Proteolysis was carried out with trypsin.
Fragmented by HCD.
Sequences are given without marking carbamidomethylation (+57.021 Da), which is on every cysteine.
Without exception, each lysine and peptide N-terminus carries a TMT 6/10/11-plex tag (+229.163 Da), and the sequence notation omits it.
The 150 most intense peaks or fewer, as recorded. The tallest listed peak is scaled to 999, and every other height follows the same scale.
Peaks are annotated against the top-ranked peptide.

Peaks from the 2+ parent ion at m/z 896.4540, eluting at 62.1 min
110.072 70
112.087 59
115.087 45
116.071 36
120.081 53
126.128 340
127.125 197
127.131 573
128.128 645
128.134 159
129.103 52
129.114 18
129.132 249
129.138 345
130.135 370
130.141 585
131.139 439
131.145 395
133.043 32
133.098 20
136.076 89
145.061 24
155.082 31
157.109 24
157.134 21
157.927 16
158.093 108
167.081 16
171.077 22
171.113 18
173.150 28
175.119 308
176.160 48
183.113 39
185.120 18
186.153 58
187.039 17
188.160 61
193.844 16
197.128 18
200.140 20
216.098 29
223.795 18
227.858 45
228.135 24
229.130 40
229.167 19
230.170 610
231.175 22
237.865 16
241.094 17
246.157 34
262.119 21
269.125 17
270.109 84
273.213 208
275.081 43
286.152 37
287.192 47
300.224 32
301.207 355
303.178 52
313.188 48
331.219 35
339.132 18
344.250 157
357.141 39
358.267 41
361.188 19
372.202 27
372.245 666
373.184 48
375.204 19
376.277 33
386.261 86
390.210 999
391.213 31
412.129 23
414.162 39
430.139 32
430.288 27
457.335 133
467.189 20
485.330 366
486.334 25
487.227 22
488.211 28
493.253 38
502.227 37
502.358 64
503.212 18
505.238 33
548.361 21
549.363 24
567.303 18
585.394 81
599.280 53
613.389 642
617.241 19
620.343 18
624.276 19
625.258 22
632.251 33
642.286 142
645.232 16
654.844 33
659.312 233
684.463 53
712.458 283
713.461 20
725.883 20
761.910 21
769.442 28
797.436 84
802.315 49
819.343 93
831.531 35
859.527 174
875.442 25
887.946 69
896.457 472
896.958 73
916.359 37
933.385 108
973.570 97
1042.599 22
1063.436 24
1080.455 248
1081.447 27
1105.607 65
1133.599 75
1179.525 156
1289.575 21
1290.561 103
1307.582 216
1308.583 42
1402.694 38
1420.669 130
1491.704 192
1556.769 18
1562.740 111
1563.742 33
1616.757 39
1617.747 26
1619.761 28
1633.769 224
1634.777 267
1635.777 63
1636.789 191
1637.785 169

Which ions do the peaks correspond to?
| m/z | ion |
|---|---|
| 175.119 | y1 +R |
| 246.157 | y2 +A |
| 303.178 | y3 +G |
| 390.210 | y4 +S |
| 505.238 | y5 +D |
| 659.312 | y7 +PG |
| 819.343 | y8 +C |
| 933.385 | y9 +N |
| 1080.455 | y10 +F |
| 1179.525 | y11 +V |
| 1307.582 | y12 +Q |
| 1420.669 | y13 +I |
| 1491.704 | y14 +A |
| 301.207 | b1 +A |
| 372.245 | b2 +A |
| 485.330 | b3 +I |
| 613.389 | b4 +Q |
| 712.458 | b5 +V |
| 859.527 | b6 +F |
| 973.570 | b7 +N |
| 1133.599 | b8 +C |
| 1402.694 | b11 +PGD |
| 157.109 | y1-H2O |
| 158.093 | y1-NH3 |
| 229.130 | y2-NH3 |
| 286.152 | y3-NH3 |
| 372.202 | y4-H2O |
| 373.184 | y4-NH3 |
| 487.227 | y5-H2O |
| 488.211 | y5-NH3 |
| 642.286 | y7-NH3 |
| 802.315 | y8-NH3 |
| 916.359 | y9-NH3 |
| 1063.436 | y10-NH3 |
| 1289.575 | y12-H2O |
| 1290.561 | y12-NH3 |
| 273.213 | a1 |
| 344.250 | a2 |
| 457.335 | a3 |
| 585.394 | a4 |
| 684.463 | a5 |
| 831.531 | a6 |
| 1105.607 | a8 |
| 887.946 | p-NH3 2+ |
| 896.457 | p 2+ |
| 145.061 | int SG |
| 155.082 | int PG |
| 200.140 | int QV-CO |
| 216.098 | int SGA |
| 228.135 | int QV |
| 262.119 | int FN |
| 270.109 | int PGD |
| 275.081 | int NC |
| 313.188 | int AIQ |
| 357.141 | int PGDS |
| 361.188 | int VFN |
| 375.204 | int QVF |
| 414.162 | int PGDSG |
| 430.139 | int CPGD |
| 112.087 | R-NH3 immonium |
| 120.081 | F immonium |
| 129.114 | R immonium |
| 133.043 | C(cam) immonium |
| 230.170 | intact tag |
| 126.128 | reporter |
| 127.125 | reporter |
| 127.131 | reporter |
| 128.128 | reporter |
| 128.134 | reporter |
| 129.132 | reporter |
| 129.138 | reporter |
| 130.135 | reporter |
| 130.141 | reporter |
| 131.139 | reporter |
| 131.145 | reporter |
| 231.175 | intact tag iso1 |
| 391.213 | y4 iso1 |
| 486.334 | b3 iso1 |
| 713.461 | b5 iso1 |
| 896.958 | p 2+ iso1 |
| 1308.583 | y12 iso1 |

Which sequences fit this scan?
AAIQVFNCPGDSGAR
Chance of being right: 99%
Alternatives: nothing close

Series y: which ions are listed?
y1, y2, y3, y4, y5, y7, y8, y9, y10, y11, y12, y13 and y14.